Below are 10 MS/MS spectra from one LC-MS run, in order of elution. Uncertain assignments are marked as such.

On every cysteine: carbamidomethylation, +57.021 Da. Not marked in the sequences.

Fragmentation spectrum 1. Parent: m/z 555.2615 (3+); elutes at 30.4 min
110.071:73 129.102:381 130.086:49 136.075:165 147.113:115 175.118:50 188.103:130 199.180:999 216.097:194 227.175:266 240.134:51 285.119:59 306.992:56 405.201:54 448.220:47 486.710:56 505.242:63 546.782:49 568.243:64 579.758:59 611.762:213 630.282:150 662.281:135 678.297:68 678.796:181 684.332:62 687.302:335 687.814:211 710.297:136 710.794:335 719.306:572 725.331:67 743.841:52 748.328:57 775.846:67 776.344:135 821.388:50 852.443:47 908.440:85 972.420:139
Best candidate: LLNTSYSHNEGPGM[Oxidation]K, very strong, 99%
Molecular formula: C70H110N20O25S; Bond coverage: 10 of 14; Species: Homo sapiens
Peaks accounted for:
110.071: imm H
129.102: y1-H2O
130.086: y1-NH3
136.075: imm Y
147.113: y1
199.180: a2
216.097: y4-NH3++
227.175: b2
448.220: y4
486.710: y9++
505.242: y5
568.243: y10++
579.758: y11-CH4SO++
611.762: y11++
630.282: y12-CH4SO++
662.281: y12++
684.332: y7-CH4SO
687.302: y13-CH4SO++
710.297: y13-H2O++
710.794: y13-NH3++
719.306: y13++
748.328: y7
775.846: y14++
821.388: y8-CH4SO
972.420: y9

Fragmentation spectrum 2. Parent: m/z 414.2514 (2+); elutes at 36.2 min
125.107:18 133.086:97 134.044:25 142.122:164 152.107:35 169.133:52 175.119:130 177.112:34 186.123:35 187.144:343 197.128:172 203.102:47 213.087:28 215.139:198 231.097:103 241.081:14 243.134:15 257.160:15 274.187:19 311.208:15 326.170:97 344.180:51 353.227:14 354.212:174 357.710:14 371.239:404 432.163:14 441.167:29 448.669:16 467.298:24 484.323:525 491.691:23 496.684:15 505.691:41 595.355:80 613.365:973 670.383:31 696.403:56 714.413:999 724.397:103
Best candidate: ITQ[Deamidated]LPVR, very strong, 99%
Molecular formula: C37H66N10O11; Bond coverage: 6 of 6; Species: Homo sapiens
Peaks accounted for:
175.119: y1
187.144: a2
197.128: b2-H2O
203.102: internal-TQ[Deamidated]-CO
213.087: internal-TQ[Deamidated]-H2O
215.139: b2
231.097: internal-TQ[Deamidated]
243.134: internal-Q[Deamidated]L
257.160: y2-NH3
274.187: y2
326.170: b3-H2O
344.180: b3
353.227: y3-H2O
354.212: y3-NH3
357.710: y6++
371.239: y3
467.298: y4-NH3
484.323: y4
613.365: y5
696.403: y6-H2O
714.413: y6

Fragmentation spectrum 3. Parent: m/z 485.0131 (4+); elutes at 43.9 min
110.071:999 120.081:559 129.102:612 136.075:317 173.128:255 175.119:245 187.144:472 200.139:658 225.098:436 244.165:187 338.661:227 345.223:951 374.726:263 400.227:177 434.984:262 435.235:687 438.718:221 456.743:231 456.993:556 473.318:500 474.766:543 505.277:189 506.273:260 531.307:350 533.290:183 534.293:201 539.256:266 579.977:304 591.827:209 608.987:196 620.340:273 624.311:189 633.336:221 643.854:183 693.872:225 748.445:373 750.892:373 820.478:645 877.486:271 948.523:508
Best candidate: LSHNSISHIAEGAFKGLR, very strong, 99%
Molecular formula: C85H137N27O25; Bond coverage: 11 of 17; Species: Homo sapiens
Peaks accounted for:
110.071: imm H
120.081: imm F
173.128: a2
175.119: y1
225.098: internal-SH
345.223: y3
374.726: y7++
400.227: y11+++
434.984: y16++++
438.718: b8++
456.743: y17++++
473.318: y4
474.766: y9++
531.307: y10++
539.256: b5
748.445: y7
877.486: y8
948.523: y9

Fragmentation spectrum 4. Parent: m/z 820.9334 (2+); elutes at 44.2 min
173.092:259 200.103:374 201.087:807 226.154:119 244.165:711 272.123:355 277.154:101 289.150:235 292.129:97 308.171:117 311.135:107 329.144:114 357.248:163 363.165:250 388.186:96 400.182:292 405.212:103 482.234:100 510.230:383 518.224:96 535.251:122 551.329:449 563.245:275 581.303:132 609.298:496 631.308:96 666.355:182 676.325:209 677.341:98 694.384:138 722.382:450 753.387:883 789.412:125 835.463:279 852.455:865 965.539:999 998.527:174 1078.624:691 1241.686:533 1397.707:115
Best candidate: AEAQYLLVSN[Deamidated]GHLPK, very strong, 99%
Molecular formula: C74H117N19O23; Bond coverage: 11 of 14; Species: Homo sapiens
Peaks accounted for:
173.092: a2
200.103: internal-AQ
201.087: b2
226.154: y2-H2O
244.165: y2
272.123: b3
277.154: internal-YL
292.129: internal-QY
308.171: internal-GHL
311.135: internal-EAQ-H2O
329.144: internal-EAQ
357.248: y3
363.165: internal-AQY
400.182: b4
405.212: internal-QYL
535.251: a5
551.329: y5
563.245: b5
666.355: y6
676.325: b6
753.387: y7
789.412: b7
852.455: y8
965.539: y9
1078.624: y10
1241.686: y11
1397.707: b13

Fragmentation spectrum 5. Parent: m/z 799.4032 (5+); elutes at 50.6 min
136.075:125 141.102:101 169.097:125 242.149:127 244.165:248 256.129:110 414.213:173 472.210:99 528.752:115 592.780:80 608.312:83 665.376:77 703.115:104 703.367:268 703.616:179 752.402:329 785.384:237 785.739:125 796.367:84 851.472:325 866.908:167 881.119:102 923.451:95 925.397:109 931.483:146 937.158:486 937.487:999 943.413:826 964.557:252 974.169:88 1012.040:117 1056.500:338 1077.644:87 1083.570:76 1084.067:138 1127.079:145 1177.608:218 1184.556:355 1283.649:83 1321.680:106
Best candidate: LYHPDSTELQPASSLTSGSPERAEAQYLLVSNGHLPK, strong, 90%
Molecular formula: C175H274N48O59; Bond coverage: 15 of 36; Species: Homo sapiens
Peaks accounted for:
136.075: imm Y
141.102: internal-PA-CO
169.097: internal-PA
242.149: internal-LQ
244.165: y2
256.129: internal-PAS
414.213: b3
472.210: b8++
528.752: b9++
592.780: b10++
665.376: y6
752.402: y7
785.384: b22+++
796.367: b7-H2O
851.472: y8
881.119: y25+++
925.397: b8-H2O
937.158: y27+++
937.487: y27+++ iso1
943.413: b8
964.557: y9
1056.500: b9
1077.644: y10
1083.570: y20++
1084.067: y20++ iso1
1127.079: y21++
1177.608: y22++
1184.556: b10

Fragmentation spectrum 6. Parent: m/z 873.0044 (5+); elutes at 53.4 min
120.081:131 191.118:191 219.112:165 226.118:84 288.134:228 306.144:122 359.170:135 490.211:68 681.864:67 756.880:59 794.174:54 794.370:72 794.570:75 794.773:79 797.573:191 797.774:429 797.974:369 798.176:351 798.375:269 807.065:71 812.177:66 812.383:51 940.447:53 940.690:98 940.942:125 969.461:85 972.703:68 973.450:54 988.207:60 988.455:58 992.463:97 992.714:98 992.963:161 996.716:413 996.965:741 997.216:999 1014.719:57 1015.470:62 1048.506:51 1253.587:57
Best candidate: AFSAPQNSESQ[Deamidated]AHVSGGGDDSSRPTVWYHETLEWLKEEK, very weak, 30% / AFSAPQNSESQAHVSGGGDDSSRPTVWYHETLEWLKEEK at M+1, very weak, 25%
Peaks accounted for (top candidate):
120.081: imm F
191.118: a2
219.112: b2
288.134: b3-H2O
306.144: b3
359.170: b4-H2O
940.447: y24+++
969.461: y25+++

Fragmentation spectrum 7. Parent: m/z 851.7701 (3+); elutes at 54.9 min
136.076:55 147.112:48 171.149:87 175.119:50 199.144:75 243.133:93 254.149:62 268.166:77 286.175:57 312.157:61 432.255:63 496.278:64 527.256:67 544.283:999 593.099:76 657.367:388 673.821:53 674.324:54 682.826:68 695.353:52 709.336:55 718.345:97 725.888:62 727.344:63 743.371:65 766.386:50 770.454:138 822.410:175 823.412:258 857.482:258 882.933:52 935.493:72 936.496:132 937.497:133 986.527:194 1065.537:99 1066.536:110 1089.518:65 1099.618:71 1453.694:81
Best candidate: ETYLVHPPQDTTALESLIPSANR at M+1, strong, 90%
Molecular formula: C112H178N30O38; Bond coverage: 9 of 22; Species: Homo sapiens
Peaks accounted for:
136.076: imm Y
175.119: y1
243.133: internal-LE
268.166: internal-TAL-H2O
286.175: internal-TAL
527.256: y5-NH3
544.283: y5
657.367: y6
682.826: b12-H2O++
718.345: b13-H2O++
727.344: b13++
743.371: b6
770.454: y7
822.410: b7-H2O
823.412: b7-H2O iso1
857.482: y8
882.933: b16-H2O++
986.527: y9
1065.537: b9
1066.536: b9 iso1
1099.618: y10
1453.694: b13

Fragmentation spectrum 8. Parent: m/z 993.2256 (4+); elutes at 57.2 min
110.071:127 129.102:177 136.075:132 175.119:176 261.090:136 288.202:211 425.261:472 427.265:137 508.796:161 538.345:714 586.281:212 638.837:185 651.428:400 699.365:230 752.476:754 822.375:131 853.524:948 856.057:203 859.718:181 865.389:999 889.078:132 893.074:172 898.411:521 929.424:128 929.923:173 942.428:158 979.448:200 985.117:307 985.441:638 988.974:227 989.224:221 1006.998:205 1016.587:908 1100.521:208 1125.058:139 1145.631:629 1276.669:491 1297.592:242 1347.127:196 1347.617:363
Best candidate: KDNEVLTNADMENFVHVHAQDGEVMEYTTILHLR at M+1, strong, 90%
Molecular formula: C171H266N48O57S2; Bond coverage: 18 of 33; Species: Homo sapiens
Peaks accounted for:
110.071: imm H
136.075: imm Y
175.119: y1
261.090: internal-ME
288.202: y2
425.261: y3
427.265: y7++
508.796: y8++
538.345: y4
586.281: b5
638.837: y10++
651.428: y5
699.365: b6
752.476: y6
822.375: b22+++
853.524: y7
865.389: b23+++
898.411: b24+++
929.424: b16++
929.923: b16++ iso1
1006.998: y17++
1016.587: y8
1100.521: b10
1125.058: y19++
1145.631: y9
1276.669: y10
1297.592: b23++

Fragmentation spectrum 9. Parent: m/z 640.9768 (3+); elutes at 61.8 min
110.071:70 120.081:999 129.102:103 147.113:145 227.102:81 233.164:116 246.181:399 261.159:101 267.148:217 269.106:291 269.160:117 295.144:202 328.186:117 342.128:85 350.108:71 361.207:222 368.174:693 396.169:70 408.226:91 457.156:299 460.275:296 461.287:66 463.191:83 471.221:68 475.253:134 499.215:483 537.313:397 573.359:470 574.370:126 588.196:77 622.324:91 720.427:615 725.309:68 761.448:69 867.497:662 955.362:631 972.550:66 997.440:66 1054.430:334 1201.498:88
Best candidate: MHVMPEDDVFFIVDVK, very strong, 99%
Molecular formula: C88H133N19O25S2; Bond coverage: 12 of 15; Species: Homo sapiens
Peaks accounted for:
110.071: imm H
120.081: imm F
129.102: y1-H2O
147.113: y1
227.102: internal-PE
233.164: internal-FI-CO
246.181: y2
261.159: internal-FI
267.148: internal-FF-CO
269.106: b2
295.144: internal-FF
328.186: internal-IVD
342.128: internal-PED
361.207: y3
368.174: b3
408.226: internal-FFI
457.156: internal-PEDD
460.275: y4
471.221: a4
475.253: internal-FIVD
499.215: b4
573.359: y5
720.427: y6
725.309: b6
867.497: y7
955.362: b8
1054.430: b9
1201.498: b10

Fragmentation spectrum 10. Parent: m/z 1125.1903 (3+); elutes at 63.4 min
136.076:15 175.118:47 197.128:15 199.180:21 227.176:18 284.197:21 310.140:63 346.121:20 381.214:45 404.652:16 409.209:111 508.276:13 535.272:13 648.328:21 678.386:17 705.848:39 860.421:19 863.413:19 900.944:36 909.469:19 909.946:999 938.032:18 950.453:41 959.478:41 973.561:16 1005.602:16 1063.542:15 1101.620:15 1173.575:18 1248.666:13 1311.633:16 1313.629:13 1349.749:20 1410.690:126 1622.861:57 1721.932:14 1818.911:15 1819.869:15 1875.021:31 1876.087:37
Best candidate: SEEYSVTNTDETVVPPDVPSYLSSQGTLSDR at M+1, strong, 90%
Molecular formula: C143H222N36O58; Bond coverage: 10 of 30; Species: Homo sapiens
Peaks accounted for:
136.076: imm Y
175.118: y1
197.128: internal-VP
310.140: internal-PPD
346.121: b3
409.209: internal-VPPD
648.328: y6
705.848: y13++
863.413: y8
900.944: y17-H2O++
909.946: y17++
950.453: y9
959.478: y18++
1063.542: y10
1313.629: y12
1410.690: y13
1818.911: y17

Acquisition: Organism of origin: Homo sapiens. enzyme=trypsin. Fragment ions were generated by HCD.